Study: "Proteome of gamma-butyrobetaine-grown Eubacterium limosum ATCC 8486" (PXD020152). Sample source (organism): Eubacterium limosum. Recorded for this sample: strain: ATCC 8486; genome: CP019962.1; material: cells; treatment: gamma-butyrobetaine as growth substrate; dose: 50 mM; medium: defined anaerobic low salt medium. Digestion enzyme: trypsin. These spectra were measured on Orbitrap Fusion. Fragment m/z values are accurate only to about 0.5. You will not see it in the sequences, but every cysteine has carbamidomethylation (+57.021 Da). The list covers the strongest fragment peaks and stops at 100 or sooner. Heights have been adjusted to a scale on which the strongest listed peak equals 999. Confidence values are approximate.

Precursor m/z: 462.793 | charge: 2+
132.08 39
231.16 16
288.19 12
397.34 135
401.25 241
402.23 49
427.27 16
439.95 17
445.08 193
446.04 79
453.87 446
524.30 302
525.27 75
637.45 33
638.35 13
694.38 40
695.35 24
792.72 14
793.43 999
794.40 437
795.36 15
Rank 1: IPLAELGVI [99%]
PTMs: none
Precursor neutral mass: 923.571 Da
Residues whose order the peaks leave open: I1-E5
Fragment matches:
- y1+, 132.08
- y2+, 231.16
- y3+, 288.19
- y8-H2O++ or b8++, 397.34
- y4+, 401.25
- y4+ isotope, 402.23
- parent-H2O++, 453.87
- b5+, 524.30
- b5+ isotope, 525.27
- b6+, 637.45
- b6+ isotope, 638.35
- b7+, 694.38
- b8+, 793.43
- b8+ isotope, 794.40